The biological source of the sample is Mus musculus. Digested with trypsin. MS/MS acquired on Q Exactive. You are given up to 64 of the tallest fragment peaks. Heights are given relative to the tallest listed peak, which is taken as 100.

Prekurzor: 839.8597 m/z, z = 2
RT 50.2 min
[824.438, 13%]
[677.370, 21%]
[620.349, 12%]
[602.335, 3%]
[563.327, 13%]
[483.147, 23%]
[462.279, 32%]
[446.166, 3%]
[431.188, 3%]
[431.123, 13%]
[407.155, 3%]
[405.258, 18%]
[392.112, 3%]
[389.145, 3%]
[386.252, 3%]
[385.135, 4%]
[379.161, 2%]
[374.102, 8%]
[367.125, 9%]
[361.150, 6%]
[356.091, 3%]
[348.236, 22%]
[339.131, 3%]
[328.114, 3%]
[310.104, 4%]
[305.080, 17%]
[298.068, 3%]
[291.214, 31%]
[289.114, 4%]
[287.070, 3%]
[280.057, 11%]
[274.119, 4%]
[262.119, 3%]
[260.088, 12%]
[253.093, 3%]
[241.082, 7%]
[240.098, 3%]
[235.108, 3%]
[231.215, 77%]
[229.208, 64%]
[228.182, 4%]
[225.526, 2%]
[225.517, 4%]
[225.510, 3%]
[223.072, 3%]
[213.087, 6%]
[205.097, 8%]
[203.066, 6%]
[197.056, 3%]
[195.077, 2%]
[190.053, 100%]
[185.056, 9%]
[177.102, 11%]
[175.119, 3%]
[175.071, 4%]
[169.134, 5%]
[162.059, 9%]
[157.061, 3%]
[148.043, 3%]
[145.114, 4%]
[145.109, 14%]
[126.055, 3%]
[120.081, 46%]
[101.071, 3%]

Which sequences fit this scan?
#1 [+42.0106]-M[+15.9949]DSGFGSDFGGTGGGK[+144.1021] (99%)

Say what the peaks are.
190.053 b1, 120.081 immonium F, 462.279 y4, 291.214 y1, 348.236 y2, 677.370 y7, 405.258 y3, 305.080 b2, 145.109 tag ion, 431.123 b4-H2O, 824.438 y8, 563.327 y5, 620.349 y6, 260.088 int DSG, 177.102 int GF-CO, 162.059 a1, 185.056 int DS-H2O, 374.102 b3-H2O, 205.097 int GF, 241.082 b2-CH4SO, 203.066 int DS, 175.071 int DS-CO, 385.135 b4-CH4SO, 287.070 b2-H2O, 328.114 b3-CH4SO, 262.119 int GFG, 602.335 y6-H2O, 407.155 int DSGF, 392.112 b3

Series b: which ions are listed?
b1, b2 and b3.

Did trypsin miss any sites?
Missed cleavages: none.

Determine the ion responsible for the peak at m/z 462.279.
m/z 462.279 represents y4, namely the last 4 residues (GGGK), charge 1+.